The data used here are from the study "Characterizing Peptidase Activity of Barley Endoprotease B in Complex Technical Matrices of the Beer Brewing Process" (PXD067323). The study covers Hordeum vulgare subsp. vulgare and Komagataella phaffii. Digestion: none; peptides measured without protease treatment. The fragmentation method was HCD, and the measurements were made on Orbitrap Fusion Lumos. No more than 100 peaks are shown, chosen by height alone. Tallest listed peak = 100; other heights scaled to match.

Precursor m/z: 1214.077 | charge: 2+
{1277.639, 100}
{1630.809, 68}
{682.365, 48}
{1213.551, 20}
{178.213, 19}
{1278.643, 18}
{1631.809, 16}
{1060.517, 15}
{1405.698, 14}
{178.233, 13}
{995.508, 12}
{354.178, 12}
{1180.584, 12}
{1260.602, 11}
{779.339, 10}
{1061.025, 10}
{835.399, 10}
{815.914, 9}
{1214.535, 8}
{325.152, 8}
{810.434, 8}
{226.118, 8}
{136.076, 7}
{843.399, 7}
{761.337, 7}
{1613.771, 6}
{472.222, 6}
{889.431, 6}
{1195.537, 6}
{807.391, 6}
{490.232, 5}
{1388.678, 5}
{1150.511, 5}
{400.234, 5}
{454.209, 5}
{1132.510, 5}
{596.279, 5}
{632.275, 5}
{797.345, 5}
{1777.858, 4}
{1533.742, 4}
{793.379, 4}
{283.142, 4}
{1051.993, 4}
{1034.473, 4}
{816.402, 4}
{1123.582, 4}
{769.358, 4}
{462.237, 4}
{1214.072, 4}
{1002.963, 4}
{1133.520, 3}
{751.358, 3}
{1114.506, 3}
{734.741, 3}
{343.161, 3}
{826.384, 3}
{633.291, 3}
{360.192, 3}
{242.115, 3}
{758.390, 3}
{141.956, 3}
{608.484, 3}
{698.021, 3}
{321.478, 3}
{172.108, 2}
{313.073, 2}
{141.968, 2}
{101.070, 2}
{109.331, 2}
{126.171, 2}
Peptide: GSYPGSTFPQQPGQGQQPGQRQP
Confidence: 0.99
Not ruled out: none
Modified residues: none
Molecular formula: C104H155N33O35
Matched intensity: 73%
Backbone bonds with an ion: 12 of 22
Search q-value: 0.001
Residues whose order the peaks leave open: G1-Y3, P4-T7, G15-Q16, P18-Q20, R21-P23
What each peak is: 1277.639 -> y12 | 1630.809 -> y15 | 682.365 -> y6 | 1278.643 -> y12 M+1 | 1631.809 -> y15 M+1 | 1060.517 -> y20 2+ | 1405.698 -> y13 | 995.508 -> y9 | 354.178 -> int(PQQ) | 1180.584 -> y11 | 1260.602 -> y12-NH3 | 779.339 -> b8-H2O | 1061.025 -> y20 2+ M+1 | 815.914 -> y15 2+ | 810.434 -> y7 | 226.118 -> y2-H2O | 136.076 -> immonium Y | 1613.771 -> y15-NH3 | 889.431 -> y16 2+ | 807.391 -> y15-NH3 2+ | 490.232 -> int(PGSTF) | 1388.678 -> y13-NH3 | 1150.511 -> b11 | 400.234 -> y3 | 1132.510 -> b11-H2O | 596.279 -> int(PGQGQQ) | 632.275 -> b7-H2O | 797.345 -> b8 | 1777.858 -> y16 | 1533.742 -> y14 | 283.142 -> int(QPG) | 1051.993 -> y20-NH3 2+ | 1123.582 -> y10 | 769.358 -> a8 | 1214.072 -> precursor 2+ | 1133.520 -> b11-H2O M+1 | 343.161 -> int(PGST) | 242.115 -> int(PGS) | 101.070 -> immonium Q